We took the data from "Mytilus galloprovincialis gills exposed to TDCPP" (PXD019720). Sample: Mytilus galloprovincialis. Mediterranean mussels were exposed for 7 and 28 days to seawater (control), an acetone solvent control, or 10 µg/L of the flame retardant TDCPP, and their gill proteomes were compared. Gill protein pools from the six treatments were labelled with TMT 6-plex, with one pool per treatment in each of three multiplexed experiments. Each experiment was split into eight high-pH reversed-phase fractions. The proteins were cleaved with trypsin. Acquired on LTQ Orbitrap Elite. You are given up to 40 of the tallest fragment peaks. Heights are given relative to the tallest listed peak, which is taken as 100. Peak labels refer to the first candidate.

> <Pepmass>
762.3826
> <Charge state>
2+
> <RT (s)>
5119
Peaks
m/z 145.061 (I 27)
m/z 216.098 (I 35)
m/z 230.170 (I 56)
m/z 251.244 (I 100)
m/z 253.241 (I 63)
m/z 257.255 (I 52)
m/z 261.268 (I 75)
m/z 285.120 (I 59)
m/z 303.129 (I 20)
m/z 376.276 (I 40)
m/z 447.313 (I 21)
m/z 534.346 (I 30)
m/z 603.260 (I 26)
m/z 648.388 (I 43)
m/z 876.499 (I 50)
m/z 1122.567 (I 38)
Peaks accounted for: 285.12: b4-H2O; 230.17: cleaved tag; 876.50: y6; 648.39: y4; 376.28: y1; 1122.57: y8; 216.10: b3; 534.35: y3; 145.06: b2; 447.31: y2; 303.13: b4
Candidate peptides:
* SGASVDMIDNSAK[TMT6plex]: 99%
Mods: a TMT 6/10/11-plex tag on K13
Precursor error: +0.4 ppm
Share of listed intensity explained: 57%
Bonds covered: 9 of 12
Organism: Mytilus galloprovincialis
Order not shown by the fragments: S1-G2, D6-M7, I8-D9